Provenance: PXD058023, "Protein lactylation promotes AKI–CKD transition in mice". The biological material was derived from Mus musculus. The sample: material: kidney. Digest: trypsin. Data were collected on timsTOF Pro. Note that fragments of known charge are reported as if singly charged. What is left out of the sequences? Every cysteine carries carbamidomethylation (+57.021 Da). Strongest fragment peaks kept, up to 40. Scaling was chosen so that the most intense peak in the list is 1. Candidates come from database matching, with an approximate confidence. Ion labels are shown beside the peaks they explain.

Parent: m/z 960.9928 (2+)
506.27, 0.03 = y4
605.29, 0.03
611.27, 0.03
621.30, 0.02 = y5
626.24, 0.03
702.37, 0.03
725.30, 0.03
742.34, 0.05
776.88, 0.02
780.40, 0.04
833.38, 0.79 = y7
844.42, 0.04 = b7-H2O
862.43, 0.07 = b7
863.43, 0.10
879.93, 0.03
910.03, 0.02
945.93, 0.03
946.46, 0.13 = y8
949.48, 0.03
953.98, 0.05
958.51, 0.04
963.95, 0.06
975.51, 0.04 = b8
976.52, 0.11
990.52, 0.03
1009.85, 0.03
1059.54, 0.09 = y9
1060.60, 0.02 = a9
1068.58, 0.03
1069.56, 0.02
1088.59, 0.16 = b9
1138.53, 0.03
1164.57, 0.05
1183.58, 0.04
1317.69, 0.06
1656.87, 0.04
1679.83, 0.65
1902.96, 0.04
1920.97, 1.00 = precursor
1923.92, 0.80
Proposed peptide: TFIDQGK[Lactyl]LIPDDVMTR (confidence 0.40)
Observed mass: 1919.971 Da